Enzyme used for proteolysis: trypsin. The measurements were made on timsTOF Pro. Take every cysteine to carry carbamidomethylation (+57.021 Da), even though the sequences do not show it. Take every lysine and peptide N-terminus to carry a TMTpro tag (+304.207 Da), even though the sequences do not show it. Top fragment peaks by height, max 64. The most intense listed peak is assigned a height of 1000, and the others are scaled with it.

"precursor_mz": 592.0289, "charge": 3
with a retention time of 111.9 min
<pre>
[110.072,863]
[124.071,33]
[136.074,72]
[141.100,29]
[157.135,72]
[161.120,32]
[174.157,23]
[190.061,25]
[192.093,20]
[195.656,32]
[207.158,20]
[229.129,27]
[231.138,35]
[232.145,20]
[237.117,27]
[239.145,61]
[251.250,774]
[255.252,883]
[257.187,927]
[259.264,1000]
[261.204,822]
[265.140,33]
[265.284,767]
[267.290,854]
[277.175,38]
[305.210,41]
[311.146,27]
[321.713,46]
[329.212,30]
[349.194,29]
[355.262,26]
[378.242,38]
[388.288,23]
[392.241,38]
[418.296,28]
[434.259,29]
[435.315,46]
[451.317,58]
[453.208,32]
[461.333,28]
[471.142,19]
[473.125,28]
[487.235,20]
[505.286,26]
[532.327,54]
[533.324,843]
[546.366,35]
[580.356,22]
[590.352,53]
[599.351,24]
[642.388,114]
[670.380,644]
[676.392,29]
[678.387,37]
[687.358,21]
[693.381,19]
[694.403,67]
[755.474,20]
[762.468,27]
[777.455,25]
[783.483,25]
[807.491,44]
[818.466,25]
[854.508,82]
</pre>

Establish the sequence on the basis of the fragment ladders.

The precursor has m/z 592.0289 and charge 3+, which gives a neutral mass of 1773.065 Da.

y series, read from the C-terminus, beginning at water plus a proton (19.018):
y1 451.317: +432.299 = K(+304.21)
y2 580.356: +129.039 = E
y3 694.403: +114.047 = N
y4 807.491: +113.088 = L/I
End of the y ladder to MH+: 966.58 = a gap (residues unknown)

The b series is read from the N-terminus and starts from a proton (1.007):
b1 418.296: +417.289 = L/I with the terminal +304.21
b2 533.324: +115.028 = D
b3 670.380: +137.056 = H
b4 783.483: +113.103 = L/I
b5 854.508: +71.025 = A

Between the cleavages of b 854.508 and y 807.491, by the precursor mass: 113.08 = L/I

The peptide in the match is IDHLALLNEK, at 1773.065 Da by calculation. Telling L from I takes more than these masses.

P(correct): 99%
Ions assigned:
  110.072 Imm-H
  533.324 b2
  670.380 b3
  642.388 a3
  854.508 b5
  694.403 y3
  451.317 y1
  807.491 y4
  392.241 b4++
  676.392 y3-H2O
  418.296 b1
  783.483 b4
  580.356 y2
  755.474 a4